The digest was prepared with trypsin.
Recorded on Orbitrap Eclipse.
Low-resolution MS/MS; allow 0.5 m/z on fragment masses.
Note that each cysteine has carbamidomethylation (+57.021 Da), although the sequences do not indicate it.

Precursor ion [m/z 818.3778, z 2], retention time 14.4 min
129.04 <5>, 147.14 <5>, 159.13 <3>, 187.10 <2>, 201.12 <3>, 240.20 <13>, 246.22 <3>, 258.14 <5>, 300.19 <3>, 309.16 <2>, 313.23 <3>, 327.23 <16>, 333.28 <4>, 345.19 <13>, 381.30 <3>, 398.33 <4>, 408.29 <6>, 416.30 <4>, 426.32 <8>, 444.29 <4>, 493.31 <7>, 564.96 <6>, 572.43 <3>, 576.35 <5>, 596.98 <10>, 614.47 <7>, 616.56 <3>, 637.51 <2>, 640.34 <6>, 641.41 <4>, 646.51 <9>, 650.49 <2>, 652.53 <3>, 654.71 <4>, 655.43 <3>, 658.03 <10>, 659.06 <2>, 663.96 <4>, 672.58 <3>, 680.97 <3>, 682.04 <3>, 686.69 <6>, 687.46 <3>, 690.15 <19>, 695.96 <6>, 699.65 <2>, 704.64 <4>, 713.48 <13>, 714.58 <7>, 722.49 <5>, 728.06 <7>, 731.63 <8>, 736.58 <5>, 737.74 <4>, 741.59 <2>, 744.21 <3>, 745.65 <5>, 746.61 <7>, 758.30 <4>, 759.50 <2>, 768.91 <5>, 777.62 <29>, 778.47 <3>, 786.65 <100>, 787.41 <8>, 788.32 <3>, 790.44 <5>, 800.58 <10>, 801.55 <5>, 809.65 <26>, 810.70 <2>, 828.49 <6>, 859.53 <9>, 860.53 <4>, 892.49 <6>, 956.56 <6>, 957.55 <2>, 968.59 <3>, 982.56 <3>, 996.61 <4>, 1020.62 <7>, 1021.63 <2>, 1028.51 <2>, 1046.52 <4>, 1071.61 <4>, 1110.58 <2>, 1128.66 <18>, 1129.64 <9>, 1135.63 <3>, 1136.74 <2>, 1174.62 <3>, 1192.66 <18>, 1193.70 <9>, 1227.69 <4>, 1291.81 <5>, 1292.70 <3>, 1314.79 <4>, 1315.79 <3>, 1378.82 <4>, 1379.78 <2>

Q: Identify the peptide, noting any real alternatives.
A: GSLSVGDKDHM[Oxidation]CSVK [0.99]

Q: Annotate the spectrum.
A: 147.14: y1 | 240.20: b3-H2O | 246.22: y2 | 327.23: b4-H2O | 333.28: y3 | 345.19: b4 | 416.30: a5 | 426.32: b5-H2O | 444.29: b5 | 493.31: y4 | 596.98: y10++ | 640.34: y5 | 646.51: y11++ | 690.15: y12++ | 777.62: y6 | 778.47: y6 M+1 | 809.65: prec-H2O++ | 859.53: b9 | 860.53: b9 M+1 | 892.49: y7 | 968.59: a10 | 996.61: b10 | 1020.62: y8 | 1021.63: y8 M+1 | 1135.63: y9 | 1136.74: y9 M+1 | 1174.62: y10-H2O | 1192.66: y10 | 1193.70: y10 M+1